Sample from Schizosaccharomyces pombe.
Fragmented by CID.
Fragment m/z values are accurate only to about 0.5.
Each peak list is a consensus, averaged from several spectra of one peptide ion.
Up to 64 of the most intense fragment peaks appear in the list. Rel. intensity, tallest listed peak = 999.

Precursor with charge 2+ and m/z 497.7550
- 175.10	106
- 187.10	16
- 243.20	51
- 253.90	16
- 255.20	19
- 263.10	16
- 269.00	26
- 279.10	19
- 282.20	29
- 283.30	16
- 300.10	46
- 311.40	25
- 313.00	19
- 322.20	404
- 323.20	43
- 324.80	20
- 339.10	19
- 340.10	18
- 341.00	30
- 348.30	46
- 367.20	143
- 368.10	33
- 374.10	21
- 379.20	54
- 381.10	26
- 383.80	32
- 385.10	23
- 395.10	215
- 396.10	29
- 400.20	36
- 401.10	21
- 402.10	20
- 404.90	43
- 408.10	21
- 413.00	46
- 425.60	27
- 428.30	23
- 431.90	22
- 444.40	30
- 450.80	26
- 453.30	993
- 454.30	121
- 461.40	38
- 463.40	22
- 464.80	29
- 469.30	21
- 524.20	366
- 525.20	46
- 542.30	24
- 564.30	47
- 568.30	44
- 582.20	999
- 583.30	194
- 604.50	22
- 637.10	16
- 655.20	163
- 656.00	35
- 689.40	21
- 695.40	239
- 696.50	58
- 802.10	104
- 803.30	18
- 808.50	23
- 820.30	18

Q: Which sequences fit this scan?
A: EGLLEMFR
Probability correct: 99%

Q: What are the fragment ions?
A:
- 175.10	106 y1
- 187.10	16 ?
- 243.20	51 ?
- 253.90	16 ?
- 255.20	19 ?
- 263.10	16 ?
- 269.00	26 ?
- 279.10	19 ?
- 282.20	29 b3-H2O
- 283.30	16 ?
- 300.10	46 b3
- 311.40	25 ?
- 313.00	19 ?
- 322.20	404 y2
- 323.20	43 ?
- 324.80	20 ?
- 339.10	19 ?
- 340.10	18 ?
- 341.00	30 ?
- 348.30	46 ?
- 367.20	143 ?
- 368.10	33 ?
- 374.10	21 ?
- 379.20	54 ?
- 381.10	26 ?
- 383.80	32 ?
- 385.10	23 ?
- 395.10	215 b4-H2O
- 396.10	29 b4-H2O isotope
- 400.20	36 ?
- 401.10	21 ?
- 402.10	20 ?
- 404.90	43 ?
- 408.10	21 ?
- 413.00	46 ?
- 425.60	27 ?
- 428.30	23 ?
- 431.90	22 ?
- 444.40	30 ?
- 450.80	26 ?
- 453.30	993 y3
- 454.30	121 y3 isotope
- 461.40	38 ?
- 463.40	22 ?
- 464.80	29 ?
- 469.30	21 ?
- 524.20	366 b5-H2O
- 525.20	46 b5-H2O isotope
- 542.30	24 b5
- 564.30	47 y4-H2O
- 568.30	44 ?
- 582.20	999 y4
- 583.30	194 y4 isotope
- 604.50	22 ?
- 637.10	16 ?
- 655.20	163 b6-H2O
- 656.00	35 ?
- 689.40	21 ?
- 695.40	239 y5
- 696.50	58 y5 isotope
- 802.10	104 ?
- 803.30	18 ?
- 808.50	23 y6
- 820.30	18 ?